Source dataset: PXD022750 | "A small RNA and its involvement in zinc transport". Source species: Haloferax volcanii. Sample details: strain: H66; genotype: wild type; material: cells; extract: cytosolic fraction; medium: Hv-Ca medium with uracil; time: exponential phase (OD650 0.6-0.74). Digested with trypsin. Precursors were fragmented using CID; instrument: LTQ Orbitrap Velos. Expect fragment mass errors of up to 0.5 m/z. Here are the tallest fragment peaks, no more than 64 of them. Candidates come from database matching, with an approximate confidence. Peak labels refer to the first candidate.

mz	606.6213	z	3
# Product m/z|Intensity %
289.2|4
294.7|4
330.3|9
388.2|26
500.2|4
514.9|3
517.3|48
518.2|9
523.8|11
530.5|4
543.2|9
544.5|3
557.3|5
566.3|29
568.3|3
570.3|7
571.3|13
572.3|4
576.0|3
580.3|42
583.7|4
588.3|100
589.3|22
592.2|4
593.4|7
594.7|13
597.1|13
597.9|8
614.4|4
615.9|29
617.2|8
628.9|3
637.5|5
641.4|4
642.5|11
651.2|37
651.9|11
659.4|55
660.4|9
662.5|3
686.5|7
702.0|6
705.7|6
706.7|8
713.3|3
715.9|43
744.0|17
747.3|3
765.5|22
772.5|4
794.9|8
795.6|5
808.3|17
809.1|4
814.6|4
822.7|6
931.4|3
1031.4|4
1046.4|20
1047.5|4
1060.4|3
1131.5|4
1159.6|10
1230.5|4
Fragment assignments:
289.2  y2 +NR
388.2  y3 +V
517.3  y4 +E
588.3  y5 +A
294.7  y5++
659.4  y6 +A
330.3  y6++
772.5  y7 +I
686.5  y13++
744.0  y14++ +D
808.3  y15++ +E
617.2  b6
931.4  b9 +KGE
1046.4  b10 +D
523.8  b10++
1159.6  b11 +I
580.3  b11++
1230.5  b12 +A
615.9  b12++
715.9  b14++ +AE
765.5  b15++ +V
570.3  y5-H2O
641.4  y6-H2O
571.3  y5-NH3 or b11-H2O++
651.2  y12++ or b13++
660.4  y6 13C
1047.5  b10 13C
What it could be:
1. DSEDAVKGEDIAAEVNR, high, 99%
Mods: none
Calculated monoisotopic mass: 1816.8439 Da
Explained intensity: 69%
Backbone bonds with an ion: 11 of 16
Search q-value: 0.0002
Protein match: Rrf2 family transcriptional regulator (JK351_09405, A0A8T5CXZ1)
Position in protein: 23-39
Taxon: Haloferax volcanii
Neutral mass: 1816.842 Da
Order not shown by the fragments: D1-S2, A5-V6, K7-E9, N16-R17